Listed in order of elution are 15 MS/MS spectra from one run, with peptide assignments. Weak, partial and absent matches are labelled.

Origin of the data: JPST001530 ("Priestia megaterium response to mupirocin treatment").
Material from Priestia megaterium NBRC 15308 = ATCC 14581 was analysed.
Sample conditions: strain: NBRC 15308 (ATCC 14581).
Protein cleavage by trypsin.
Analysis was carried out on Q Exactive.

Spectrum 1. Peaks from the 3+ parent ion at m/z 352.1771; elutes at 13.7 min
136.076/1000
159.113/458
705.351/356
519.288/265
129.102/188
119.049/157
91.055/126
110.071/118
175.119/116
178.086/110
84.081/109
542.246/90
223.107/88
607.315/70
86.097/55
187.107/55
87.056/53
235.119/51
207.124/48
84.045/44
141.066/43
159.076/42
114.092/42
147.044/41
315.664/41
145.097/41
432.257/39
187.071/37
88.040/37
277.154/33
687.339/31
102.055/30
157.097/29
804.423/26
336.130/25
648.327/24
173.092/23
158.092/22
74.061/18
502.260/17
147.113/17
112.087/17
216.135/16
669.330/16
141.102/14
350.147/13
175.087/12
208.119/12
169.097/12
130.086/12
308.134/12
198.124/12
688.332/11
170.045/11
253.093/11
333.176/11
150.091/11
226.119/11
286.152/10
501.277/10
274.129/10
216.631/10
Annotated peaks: 136.076 is immonium Y; 159.113 is int. SV-28; 705.351 is y6; 519.288 is y4; 129.102 is int. VG-28; 175.119 is y1; 84.081 is immonium K-17; 223.107 is a2; 187.107 is int. SV; 84.045 is immonium E-18; 159.076 is int. GE-28; 315.664 is y5-18^2+; 432.257 is y3; 187.071 is int. GE; 687.339 is y6-18; 102.055 is immonium E; 157.097 is int. VG; 804.423 is y7; 648.327 is y5; 158.092 is y1-17; 502.260 is y4-17; 112.087 is immonium R-17; 216.135 is int. SK; 208.119 is y3-17^2+; 169.097 is int. SV-18; 198.124 is int. SK-18; 688.332 is y6-17; 286.152 is y2-18; 501.277 is y4-18; 216.631 is y3^2+
Rank 1: YSVGESKER
ID confidence: very strong, 99%
Competing matches: none close
Share of listed intensity explained: 70%; Backbone bonds with an ion: 6 of 8

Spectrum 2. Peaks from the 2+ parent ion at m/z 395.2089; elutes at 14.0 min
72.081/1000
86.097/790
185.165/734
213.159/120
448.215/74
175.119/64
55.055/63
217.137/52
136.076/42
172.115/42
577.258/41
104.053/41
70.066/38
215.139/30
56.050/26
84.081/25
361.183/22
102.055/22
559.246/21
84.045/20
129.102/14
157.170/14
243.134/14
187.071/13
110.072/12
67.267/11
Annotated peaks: 72.081 is immonium V; 86.097 is immonium L/I; 185.165 is a2; 213.159 is b2; 448.215 is y4; 175.119 is y1; 577.258 is y5; 215.139 is int. LE-28; 361.183 is y3; 102.055 is immonium E; 559.246 is y5-18; 84.045 is immonium E-18; 243.134 is int. LE; 187.071 is int. GE
Rank 1: VLESGER
ID confidence: very strong, 98%
Competing matches: none close
Share of listed intensity explained: 89%; Backbone bonds with an ion: 4 of 6

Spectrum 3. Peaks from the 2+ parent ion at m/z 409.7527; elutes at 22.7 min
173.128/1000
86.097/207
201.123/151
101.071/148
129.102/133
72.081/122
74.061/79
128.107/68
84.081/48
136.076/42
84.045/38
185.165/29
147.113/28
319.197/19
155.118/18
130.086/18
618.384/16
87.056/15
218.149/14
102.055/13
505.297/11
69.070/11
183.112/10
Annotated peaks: 173.128 is a2; 86.097 is immonium L/I; 201.123 is b2; 129.102 is y1-18; 72.081 is immonium V; 74.061 is a1; 84.081 is immonium K-17; 147.113 is y1; 319.197 is y3; 130.086 is y1-17; 618.384 is y6; 218.149 is y2; 505.297 is y5; 183.112 is b2-18
Rank 1: TVLSVTAK
ID confidence: very strong, 99%
Competing matches: none close
Share of listed intensity explained: 83%; Backbone bonds with an ion: 5 of 7

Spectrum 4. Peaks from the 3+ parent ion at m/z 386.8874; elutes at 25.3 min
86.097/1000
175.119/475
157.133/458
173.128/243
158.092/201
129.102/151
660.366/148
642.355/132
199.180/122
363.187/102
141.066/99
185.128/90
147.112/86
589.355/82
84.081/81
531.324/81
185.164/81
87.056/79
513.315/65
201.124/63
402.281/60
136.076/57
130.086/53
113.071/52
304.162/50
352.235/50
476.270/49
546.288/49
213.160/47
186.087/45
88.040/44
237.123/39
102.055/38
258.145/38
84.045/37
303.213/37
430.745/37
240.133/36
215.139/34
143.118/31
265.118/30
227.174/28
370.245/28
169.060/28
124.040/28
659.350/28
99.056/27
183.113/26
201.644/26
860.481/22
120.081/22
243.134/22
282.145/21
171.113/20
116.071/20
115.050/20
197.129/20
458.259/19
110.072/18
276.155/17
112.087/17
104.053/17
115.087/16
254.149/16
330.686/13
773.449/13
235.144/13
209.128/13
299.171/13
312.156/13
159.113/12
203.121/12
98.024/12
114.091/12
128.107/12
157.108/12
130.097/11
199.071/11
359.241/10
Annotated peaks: 86.097 is immonium L/I; 175.119 is y1; 157.133 is int. AI-28; 173.128 is int. IS-28; 158.092 is a2; 660.366 is y5; 642.355 is y5-18; 185.128 is int. AI; 84.081 is immonium K-17; 531.324 is y4; 87.056 is a1; 513.315 is y4-18; 201.124 is int. IS; 402.281 is y3; 186.087 is b2; 102.055 is immonium E; 84.045 is immonium E-18; 303.213 is y2; 430.745 is y7^2+; 215.139 is int. LE-28; 169.060 is b2-17; 183.113 is int. IS-18; 201.644 is y3^2+; 860.481 is y7; 243.134 is int. LE; 282.145 is b3-17; 112.087 is immonium R-17; 330.686 is y5^2+; 773.449 is y6; 299.171 is b3; 157.108 is y1-18
Rank 1: NAISLEEVKR
ID confidence: very strong, 99%
Competing matches: none close
Share of listed intensity explained: 66%; Backbone bonds with an ion: 8 of 9

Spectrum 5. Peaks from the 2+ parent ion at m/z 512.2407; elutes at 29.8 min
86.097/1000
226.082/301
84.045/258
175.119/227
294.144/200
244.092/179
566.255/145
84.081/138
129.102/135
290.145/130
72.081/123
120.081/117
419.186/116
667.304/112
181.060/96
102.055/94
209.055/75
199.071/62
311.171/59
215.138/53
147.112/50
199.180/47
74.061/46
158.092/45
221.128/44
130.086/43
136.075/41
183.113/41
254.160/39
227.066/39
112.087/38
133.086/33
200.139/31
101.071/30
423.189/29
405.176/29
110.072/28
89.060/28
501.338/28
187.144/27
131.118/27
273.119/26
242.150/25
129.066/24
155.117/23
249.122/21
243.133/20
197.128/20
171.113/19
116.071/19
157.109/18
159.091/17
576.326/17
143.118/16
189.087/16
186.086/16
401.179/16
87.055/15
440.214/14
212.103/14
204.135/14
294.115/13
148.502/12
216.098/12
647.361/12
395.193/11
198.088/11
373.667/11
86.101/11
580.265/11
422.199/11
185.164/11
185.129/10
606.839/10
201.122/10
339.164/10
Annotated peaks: 86.097 is immonium L/I; 226.082 is b2-18; 84.045 is immonium E-18; 175.119 is y1; 244.092 is b2; 566.255 is y4; 290.145 is y2; 120.081 is immonium F; 419.186 is y3; 667.304 is y5; 102.055 is a1; 215.138 is int. IT; 74.061 is immonium T; 158.092 is y1-17; 221.128 is int. TF-28; 227.066 is b2-17; 112.087 is immonium R-17; 187.144 is int. IT-28; 273.119 is y2-17; 249.122 is int. TF; 197.128 is int. IT-18; 157.109 is y1-18; 401.179 is y3-18; 87.055 is immonium N; 440.214 is b4-18; 216.098 is a2; 339.164 is b3-18
Rank 1: ENITFEDR
ID confidence: very strong, 99%
Competing matches: none close
Share of listed intensity explained: 63%; Backbone bonds with an ion: 6 of 7

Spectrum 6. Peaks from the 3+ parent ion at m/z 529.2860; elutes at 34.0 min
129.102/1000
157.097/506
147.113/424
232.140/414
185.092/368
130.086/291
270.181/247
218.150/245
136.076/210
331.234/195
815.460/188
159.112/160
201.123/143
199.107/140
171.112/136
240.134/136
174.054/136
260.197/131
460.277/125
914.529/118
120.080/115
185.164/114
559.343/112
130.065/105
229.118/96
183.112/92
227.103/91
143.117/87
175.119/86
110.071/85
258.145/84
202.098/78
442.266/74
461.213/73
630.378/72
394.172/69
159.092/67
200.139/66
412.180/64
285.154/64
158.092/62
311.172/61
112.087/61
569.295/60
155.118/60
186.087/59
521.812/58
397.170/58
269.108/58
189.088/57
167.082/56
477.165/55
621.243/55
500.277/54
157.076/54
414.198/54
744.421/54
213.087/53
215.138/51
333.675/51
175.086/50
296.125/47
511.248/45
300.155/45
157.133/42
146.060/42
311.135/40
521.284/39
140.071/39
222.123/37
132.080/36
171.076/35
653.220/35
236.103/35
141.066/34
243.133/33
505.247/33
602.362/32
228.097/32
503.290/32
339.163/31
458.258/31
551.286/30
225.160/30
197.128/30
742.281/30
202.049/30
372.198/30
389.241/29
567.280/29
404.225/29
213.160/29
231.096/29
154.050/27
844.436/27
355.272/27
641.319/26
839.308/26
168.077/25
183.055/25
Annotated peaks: 129.102 is y1-18; 157.097 is a2; 147.113 is y1; 185.092 is b2; 130.086 is y1-17; 218.150 is y2; 331.234 is y3; 815.460 is y8; 201.123 is y2-17; 460.277 is y4; 914.529 is y9; 559.343 is y5; 442.266 is y4-18; 630.378 is y6; 200.139 is y2-18; 285.154 is int. VAN; 521.812 is y10^2+; 397.170 is b4-18; 167.082 is b2-18; 500.277 is y14^3+; 414.198 is int. NAVE; 744.421 is y7; 296.125 is b3-18; 300.155 is int. AVE; 505.247 is b10-18^2+; 458.258 is int. TEKV
Rank 1: SPETEKVANAVEIAK
ID confidence: very strong, 99%
Competing matches: none close
Share of listed intensity explained: 47%; Backbone bonds with an ion: 12 of 14

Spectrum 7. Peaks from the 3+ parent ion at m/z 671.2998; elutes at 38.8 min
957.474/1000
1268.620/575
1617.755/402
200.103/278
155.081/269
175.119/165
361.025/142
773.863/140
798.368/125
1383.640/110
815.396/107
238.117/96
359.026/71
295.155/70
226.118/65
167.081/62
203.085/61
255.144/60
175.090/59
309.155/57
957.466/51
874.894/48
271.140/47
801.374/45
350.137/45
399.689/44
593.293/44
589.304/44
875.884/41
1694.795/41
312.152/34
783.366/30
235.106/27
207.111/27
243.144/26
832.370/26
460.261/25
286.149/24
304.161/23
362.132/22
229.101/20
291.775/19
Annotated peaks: 957.474 is y8; 200.103 is b3; 175.119 is y1; 798.368 is y6-17; 815.396 is y6; 295.155 is y4^2+; 350.137 is int. AYD; 399.689 is y6-17^2+; 593.293 is y10^2+; 589.304 is y4; 235.106 is int. AY; 207.111 is int. AY-28; 460.261 is y3; 286.149 is y2-18; 304.161 is y2
Rank 1: GAAM[Oxidation]AYDMIDAAPEERER
ID confidence: weak, 45%
Competing matches: GAAMAYDM[Oxidation]IDAAPEERER - weak, 45%
Positional isomers that this scan does not fully resolve.

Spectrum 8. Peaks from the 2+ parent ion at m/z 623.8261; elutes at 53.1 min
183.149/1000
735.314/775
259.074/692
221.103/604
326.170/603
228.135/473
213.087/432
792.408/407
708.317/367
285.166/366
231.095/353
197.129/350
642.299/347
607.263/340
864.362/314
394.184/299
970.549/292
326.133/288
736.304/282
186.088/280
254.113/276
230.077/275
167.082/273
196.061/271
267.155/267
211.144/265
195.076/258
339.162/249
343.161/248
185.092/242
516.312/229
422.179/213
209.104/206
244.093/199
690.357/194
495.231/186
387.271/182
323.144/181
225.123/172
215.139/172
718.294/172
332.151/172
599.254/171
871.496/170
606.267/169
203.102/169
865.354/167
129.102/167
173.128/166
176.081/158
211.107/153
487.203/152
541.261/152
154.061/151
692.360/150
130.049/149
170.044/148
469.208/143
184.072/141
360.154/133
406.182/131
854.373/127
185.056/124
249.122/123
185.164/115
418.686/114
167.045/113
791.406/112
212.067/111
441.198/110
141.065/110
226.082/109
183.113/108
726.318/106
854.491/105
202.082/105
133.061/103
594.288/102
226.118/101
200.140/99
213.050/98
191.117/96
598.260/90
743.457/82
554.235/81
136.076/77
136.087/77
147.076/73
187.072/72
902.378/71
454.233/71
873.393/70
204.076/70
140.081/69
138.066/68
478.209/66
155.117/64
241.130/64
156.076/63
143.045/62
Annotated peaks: 259.074 is b2-18; 213.087 is b2-64; 970.549 is y8; 516.312 is y4; 387.271 is y3; 871.496 is y7
Rank 1: EM[Oxidation]VQNIEVIR
ID confidence: strong, 90%
Competing matches: none close
Share of listed intensity explained: 10%; Backbone bonds with an ion: 4 of 9

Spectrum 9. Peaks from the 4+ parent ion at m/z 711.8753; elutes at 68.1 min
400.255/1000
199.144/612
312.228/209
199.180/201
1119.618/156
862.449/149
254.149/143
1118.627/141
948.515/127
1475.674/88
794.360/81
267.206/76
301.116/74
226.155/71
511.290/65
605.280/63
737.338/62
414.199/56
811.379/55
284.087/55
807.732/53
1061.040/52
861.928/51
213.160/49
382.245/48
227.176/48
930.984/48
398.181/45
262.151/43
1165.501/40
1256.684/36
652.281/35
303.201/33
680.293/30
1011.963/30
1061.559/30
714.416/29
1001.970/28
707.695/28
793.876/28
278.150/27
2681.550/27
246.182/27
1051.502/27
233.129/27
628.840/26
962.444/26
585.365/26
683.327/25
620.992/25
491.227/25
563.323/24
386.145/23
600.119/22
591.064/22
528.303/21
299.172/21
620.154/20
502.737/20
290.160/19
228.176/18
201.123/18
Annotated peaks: 400.255 is y4; 199.144 is b2; 312.228 is b3; 199.180 is int. IL-28; 254.149 is int. PGV; 1118.627 is y11; 948.515 is y9; 301.116 is int. GQD; 511.290 is y5-17; 605.280 is int. PNQAHG; 414.199 is int. LGQD; 213.160 is int. VI; 382.245 is y4-18; 227.176 is int. IL; 398.181 is int. PYH; 303.201 is y3; 714.416 is y7; 246.182 is y2; 299.172 is int. LGQ; 201.123 is int. LS
Rank 1: VVILGQDPYHGPNQAHGLSFSVQPGVK
ID confidence: strong, 90%
Competing matches: none close
Share of listed intensity explained: 63%; Backbone bonds with an ion: 8 of 26

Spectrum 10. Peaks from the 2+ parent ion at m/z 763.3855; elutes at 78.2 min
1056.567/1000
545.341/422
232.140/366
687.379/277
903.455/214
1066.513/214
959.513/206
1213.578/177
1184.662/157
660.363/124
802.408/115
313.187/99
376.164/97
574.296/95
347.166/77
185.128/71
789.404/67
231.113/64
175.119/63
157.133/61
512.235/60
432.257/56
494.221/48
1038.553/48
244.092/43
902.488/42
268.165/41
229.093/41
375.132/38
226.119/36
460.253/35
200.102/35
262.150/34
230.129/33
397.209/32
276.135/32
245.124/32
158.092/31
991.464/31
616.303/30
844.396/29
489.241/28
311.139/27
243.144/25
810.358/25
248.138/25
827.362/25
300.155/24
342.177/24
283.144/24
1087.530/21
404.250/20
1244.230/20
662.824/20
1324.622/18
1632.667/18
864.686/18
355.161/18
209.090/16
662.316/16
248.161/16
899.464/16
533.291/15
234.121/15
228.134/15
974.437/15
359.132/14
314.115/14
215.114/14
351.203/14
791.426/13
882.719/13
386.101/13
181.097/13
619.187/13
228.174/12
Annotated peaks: 232.140 is y2; 687.379 is y6; 903.455 is y8; 1066.513 is b9; 1213.578 is y10; 802.408 is y7; 313.187 is b3; 574.296 is y5; 347.166 is y3; 185.128 is b2; 175.119 is y1; 157.133 is a2; 432.257 is a4; 460.253 is b4; 158.092 is y1-17; 662.824 is y11-17^2+; 1324.622 is y11-17; 662.316 is y11-18^2+; 215.114 is y2-17
Rank 1: LAQFYTDINIDGR
ID confidence: very strong, 99%
Competing matches: none close
Share of listed intensity explained: 37%; Backbone bonds with an ion: 11 of 12

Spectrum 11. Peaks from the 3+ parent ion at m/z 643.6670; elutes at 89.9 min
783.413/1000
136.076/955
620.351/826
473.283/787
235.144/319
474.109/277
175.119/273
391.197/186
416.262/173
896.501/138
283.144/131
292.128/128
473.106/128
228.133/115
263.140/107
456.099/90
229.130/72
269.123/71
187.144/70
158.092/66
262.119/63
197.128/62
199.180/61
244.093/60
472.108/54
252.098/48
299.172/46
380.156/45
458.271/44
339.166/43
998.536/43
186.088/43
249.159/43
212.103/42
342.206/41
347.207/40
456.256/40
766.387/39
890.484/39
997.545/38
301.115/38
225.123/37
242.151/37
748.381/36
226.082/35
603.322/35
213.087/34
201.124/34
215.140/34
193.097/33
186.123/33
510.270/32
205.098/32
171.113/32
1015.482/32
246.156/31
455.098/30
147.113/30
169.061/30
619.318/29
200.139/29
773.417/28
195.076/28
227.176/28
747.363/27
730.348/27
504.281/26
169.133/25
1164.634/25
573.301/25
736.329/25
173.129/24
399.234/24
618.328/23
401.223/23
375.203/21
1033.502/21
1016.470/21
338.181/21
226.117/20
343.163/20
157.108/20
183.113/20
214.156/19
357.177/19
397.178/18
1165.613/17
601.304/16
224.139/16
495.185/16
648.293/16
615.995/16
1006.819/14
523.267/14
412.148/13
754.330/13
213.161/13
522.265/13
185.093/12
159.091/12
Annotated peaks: 783.413 is y7; 136.076 is immonium Y; 620.351 is y6; 473.283 is y5; 235.144 is a2; 175.119 is y1; 391.197 is b3; 416.262 is y4; 896.501 is y8; 292.128 is int. YQ; 228.133 is int. LN; 263.140 is b2; 229.130 is y2-17; 187.144 is int. TL-28; 158.092 is y1-17; 262.119 is int. FGG; 197.128 is int. TL-18; 244.093 is int. NE; 299.172 is int. GGLA; 339.166 is int. LNE-18; 186.088 is int. GQ; 456.256 is y5-17; 766.387 is y7-17; 997.545 is y9; 301.115 is int. NEG; 242.151 is int. QL; 226.082 is int. NE-18; 603.322 is y6-17; 215.140 is int. TL; 205.098 is int. FG; 171.113 is int. GL; 1015.482 is b9-18; 246.156 is y2; 200.139 is int. LN-28; 747.363 is b6; 504.281 is b4; 399.234 is y4-17; 618.328 is b5; 375.203 is int. FGGL; 1033.502 is b9; 1016.470 is b9-17; 157.108 is y1-18; 214.156 is int. QL-28; 357.177 is int. LNE
Rank 1: VYQLNEGQTLYFGGLAR
ID confidence: very strong, 99%
Competing matches: none close
Share of listed intensity explained: 75%; Backbone bonds with an ion: 13 of 16

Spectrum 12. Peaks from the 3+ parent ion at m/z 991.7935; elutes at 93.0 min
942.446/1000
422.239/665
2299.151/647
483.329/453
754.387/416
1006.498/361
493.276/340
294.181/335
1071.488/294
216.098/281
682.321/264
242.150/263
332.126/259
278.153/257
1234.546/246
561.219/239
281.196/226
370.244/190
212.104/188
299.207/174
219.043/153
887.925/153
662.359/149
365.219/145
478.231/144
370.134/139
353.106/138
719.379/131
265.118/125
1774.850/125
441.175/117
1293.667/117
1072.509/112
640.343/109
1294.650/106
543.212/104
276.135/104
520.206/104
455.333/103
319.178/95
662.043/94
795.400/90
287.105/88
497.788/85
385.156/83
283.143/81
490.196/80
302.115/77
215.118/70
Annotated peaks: 942.446 is y9; 422.239 is y4; 483.329 is b5; 754.387 is y7; 493.276 is y5; 294.181 is y2; 1071.488 is y10; 216.098 is int. SQ; 242.150 is int. AVA; 1234.546 is y11; 281.196 is b3-18; 370.244 is b4; 299.207 is b3; 365.219 is y3; 265.118 is int. TY; 640.343 is y6; 276.135 is int. FAG; 455.333 is a5
Rank 1: KAVAITYTGDGGASQGDFYEGMNFAGAFK
ID confidence: strong, 90%
Competing matches: none close
Share of listed intensity explained: 53%; Backbone bonds with an ion: 12 of 28

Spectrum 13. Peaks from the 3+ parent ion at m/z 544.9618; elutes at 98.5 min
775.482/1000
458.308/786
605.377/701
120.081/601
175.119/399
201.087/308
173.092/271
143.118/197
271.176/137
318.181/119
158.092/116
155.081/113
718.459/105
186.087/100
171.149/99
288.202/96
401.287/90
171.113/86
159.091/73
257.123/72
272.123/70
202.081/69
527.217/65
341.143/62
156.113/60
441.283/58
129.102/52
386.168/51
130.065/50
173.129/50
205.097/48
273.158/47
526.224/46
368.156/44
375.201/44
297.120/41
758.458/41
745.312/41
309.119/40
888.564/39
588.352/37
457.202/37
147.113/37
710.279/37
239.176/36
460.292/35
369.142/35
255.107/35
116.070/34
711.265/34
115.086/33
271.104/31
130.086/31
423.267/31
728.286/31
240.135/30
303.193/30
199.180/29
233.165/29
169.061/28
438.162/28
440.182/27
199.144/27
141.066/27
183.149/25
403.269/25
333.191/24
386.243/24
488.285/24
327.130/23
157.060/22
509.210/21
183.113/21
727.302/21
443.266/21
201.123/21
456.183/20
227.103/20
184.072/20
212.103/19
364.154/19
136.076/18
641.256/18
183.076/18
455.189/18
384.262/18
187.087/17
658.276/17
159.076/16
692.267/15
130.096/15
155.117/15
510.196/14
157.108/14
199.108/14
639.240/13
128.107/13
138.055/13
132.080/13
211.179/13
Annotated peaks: 775.482 is y7; 458.308 is y4; 605.377 is y5; 120.081 is immonium F; 175.119 is y1; 201.087 is b2; 173.092 is a2; 143.118 is int. IG-28; 271.176 is y2-17; 318.181 is int. GLF; 158.092 is y1-17; 718.459 is y6; 186.087 is int. AN; 288.202 is y2; 401.287 is y3; 171.113 is int. IG; 257.123 is int. ANA; 272.123 is b3; 202.081 is int. SN; 441.283 is y4-17; 386.168 is b4; 173.129 is int. SI-28; 205.097 is int. FG; 526.224 is b6-18; 368.156 is b4-18; 375.201 is int. GLFG; 758.458 is y7-17; 745.312 is b8; 888.564 is y8; 588.352 is y5-17; 457.202 is b5; 369.142 is b4-17; 728.286 is b8-17; 303.193 is y5^2+; 440.182 is b5-17; 141.066 is int. AS-18; 183.113 is int. SI-18; 727.302 is b8-18; 201.123 is int. SI; 184.072 is int. SN-18; 641.256 is b7-17; 183.076 is b2-18; 384.262 is y3-17; 658.276 is b7; 159.076 is int. AS; 157.108 is y1-18
Rank 1: AEANASNSIGLFGLLR
ID confidence: very strong, 99%
Competing matches: none close
Share of listed intensity explained: 78%; Backbone bonds with an ion: 13 of 15

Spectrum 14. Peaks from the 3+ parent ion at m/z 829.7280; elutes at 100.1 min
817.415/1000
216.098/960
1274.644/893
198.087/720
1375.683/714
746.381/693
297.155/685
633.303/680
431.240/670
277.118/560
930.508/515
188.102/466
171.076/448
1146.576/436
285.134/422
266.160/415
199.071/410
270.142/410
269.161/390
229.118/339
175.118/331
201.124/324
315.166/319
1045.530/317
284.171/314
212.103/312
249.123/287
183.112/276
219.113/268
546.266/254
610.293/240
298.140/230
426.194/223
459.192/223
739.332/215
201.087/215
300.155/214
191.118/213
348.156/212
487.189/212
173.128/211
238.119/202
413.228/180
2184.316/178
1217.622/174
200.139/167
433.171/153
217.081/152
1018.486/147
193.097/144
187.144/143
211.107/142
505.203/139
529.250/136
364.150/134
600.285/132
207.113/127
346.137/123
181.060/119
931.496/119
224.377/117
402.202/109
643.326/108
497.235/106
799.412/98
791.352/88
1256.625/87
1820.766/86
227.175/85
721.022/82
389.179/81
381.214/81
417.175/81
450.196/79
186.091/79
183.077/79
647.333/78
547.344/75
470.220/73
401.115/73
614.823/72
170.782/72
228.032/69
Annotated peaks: 817.415 is y7; 216.098 is b2; 1274.644 is y12; 198.087 is b2-18; 1375.683 is y13; 746.381 is y6; 297.155 is b3-18; 633.303 is y5; 431.240 is y3; 277.118 is int. FE; 930.508 is y8; 188.102 is a2; 1146.576 is y10; 285.134 is int. FH; 266.160 is y2-18; 199.071 is b2-17; 229.118 is int. VE; 201.124 is int. TV; 315.166 is b3; 1045.530 is y9; 284.171 is y2; 249.123 is int. FT; 183.112 is int. TV-18; 219.113 is int. AF; 546.266 is y4; 298.140 is b3-17; 426.194 is b4-18; 201.087 is int. EA; 300.155 is int. VEA; 191.118 is int. AF-28; 348.156 is int. EAF; 173.128 is int. TV-28; 413.228 is y3-18; 1217.622 is y11; 217.081 is int. ES; 211.107 is int. VE-18; 364.150 is int. FES; 346.137 is int. FES-18; 497.235 is b5-18; 799.412 is y7-18; 791.352 is b7; 1256.625 is y12-18; 183.077 is int. EA-18
Rank 1: NTVEAFESSFTGATDIALSDFHK
ID confidence: very strong, 99%
Competing matches: none close
Share of listed intensity explained: 72%; Backbone bonds with an ion: 15 of 22

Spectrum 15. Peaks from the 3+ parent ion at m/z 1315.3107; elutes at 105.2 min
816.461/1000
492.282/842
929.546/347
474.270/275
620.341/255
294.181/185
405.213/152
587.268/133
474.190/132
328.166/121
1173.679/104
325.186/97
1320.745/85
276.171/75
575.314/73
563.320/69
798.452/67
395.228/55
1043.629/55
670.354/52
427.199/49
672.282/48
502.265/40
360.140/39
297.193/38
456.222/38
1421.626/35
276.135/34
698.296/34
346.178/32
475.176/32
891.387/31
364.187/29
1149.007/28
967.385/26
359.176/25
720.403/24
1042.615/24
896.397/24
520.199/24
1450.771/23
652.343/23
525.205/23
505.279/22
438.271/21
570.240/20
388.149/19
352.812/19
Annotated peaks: 816.461 is y8; 492.282 is y4; 929.546 is y9; 474.270 is y4-18; 620.341 is y6; 294.181 is y2; 587.268 is int. PMMNI; 328.166 is int. PTF-18; 1173.679 is y11; 325.186 is int. PVGA; 1320.745 is y12; 276.171 is y2-18; 563.320 is y5; 798.452 is y8-18; 395.228 is y3; 427.199 is int. PTPM; 672.282 is int. PTPMMN; 360.140 is int. PMM; 276.135 is int. FQ; 346.178 is int. PTF; 359.176 is int. MNI; 896.397 is b8-17
Rank 1: QLPTPMMNIINGGSHADNNVDFQEFMILPVGAPTFK
ID confidence: strong, 90%
Competing matches: none close
Share of listed intensity explained: 79%; Backbone bonds with an ion: 9 of 35